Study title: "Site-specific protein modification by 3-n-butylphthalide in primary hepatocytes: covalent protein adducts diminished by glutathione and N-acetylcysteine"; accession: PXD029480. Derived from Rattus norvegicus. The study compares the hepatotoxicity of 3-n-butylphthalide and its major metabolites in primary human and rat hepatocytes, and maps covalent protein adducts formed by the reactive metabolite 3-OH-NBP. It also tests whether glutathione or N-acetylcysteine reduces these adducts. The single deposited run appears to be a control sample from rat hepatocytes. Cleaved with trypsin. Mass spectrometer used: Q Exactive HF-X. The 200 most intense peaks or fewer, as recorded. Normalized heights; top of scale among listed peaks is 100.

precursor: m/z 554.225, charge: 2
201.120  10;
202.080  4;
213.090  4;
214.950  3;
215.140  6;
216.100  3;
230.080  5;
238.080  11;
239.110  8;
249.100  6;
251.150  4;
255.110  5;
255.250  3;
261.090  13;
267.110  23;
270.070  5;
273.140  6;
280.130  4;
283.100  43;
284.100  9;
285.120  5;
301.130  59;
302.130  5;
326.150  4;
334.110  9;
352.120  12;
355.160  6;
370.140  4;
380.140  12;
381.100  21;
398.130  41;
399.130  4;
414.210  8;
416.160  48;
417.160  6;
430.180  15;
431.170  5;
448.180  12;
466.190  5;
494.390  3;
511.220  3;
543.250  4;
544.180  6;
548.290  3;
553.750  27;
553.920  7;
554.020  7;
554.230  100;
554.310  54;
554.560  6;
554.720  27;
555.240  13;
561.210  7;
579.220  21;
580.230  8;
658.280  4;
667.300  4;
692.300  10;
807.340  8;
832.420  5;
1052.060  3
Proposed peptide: EGNDLYHEM
Match probability: 70%
Alternatives: none in contention
Fragment annotation: 416.160 -> y3, 579.220 -> y4, 807.340 -> y6, 692.300 -> b6, 261.090 -> y2-H2O, 561.210 -> y4-H2O, 283.100 -> b3-H2O, 398.130 -> b4-H2O, 511.220 -> b5-H2O, 399.130 -> b4-H2O isotope, 417.160 -> y3 isotope